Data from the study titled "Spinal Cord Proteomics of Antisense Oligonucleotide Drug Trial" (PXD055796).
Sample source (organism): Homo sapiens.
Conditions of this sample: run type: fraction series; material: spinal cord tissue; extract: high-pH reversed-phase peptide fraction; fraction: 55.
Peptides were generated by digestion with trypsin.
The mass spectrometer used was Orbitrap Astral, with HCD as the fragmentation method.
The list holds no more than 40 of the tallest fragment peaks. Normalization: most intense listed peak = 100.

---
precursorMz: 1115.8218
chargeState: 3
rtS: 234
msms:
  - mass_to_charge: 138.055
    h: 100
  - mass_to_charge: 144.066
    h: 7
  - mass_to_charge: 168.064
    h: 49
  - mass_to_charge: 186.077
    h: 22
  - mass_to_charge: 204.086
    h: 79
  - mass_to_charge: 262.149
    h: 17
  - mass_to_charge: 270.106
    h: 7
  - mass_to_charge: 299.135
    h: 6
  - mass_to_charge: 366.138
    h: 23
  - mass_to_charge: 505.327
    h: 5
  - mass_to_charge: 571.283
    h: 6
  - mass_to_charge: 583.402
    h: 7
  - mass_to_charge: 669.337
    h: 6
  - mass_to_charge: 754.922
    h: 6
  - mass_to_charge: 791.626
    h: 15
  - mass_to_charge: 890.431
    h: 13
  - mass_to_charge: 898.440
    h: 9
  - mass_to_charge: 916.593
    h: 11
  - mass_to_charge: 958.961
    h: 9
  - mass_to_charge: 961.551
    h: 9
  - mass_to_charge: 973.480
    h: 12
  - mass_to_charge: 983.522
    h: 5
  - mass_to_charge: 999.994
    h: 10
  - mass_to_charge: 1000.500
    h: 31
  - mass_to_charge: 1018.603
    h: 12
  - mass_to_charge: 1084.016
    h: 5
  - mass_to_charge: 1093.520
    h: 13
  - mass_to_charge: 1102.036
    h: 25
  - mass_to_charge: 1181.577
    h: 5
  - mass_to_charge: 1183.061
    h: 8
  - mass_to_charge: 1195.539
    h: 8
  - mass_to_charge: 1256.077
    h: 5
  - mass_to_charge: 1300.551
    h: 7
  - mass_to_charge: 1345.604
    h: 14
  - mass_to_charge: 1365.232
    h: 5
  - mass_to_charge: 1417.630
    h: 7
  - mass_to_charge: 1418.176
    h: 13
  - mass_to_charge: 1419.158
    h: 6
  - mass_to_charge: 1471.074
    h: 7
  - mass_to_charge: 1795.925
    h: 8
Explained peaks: 262.15: y2+; 571.28: y5+; 973.48: y9+; 138.06: oxonium HexNAc fragment; 144.07: oxonium HexNAc fragment; 168.06: oxonium HexNAc-2H2O; 186.08: oxonium HexNAc-H2O; 204.09: oxonium HexNAc; 366.14: oxonium HexHexNAc; 898.44: Y0++; 999.99: Y1++; 1795.93: Y0+
Best match: [TMTpro]-FENQTGFPPPDSR plus an N-glycan near 1550 Da; its composition is open (confidence 0.90)
Observed mass: 3344.444 Da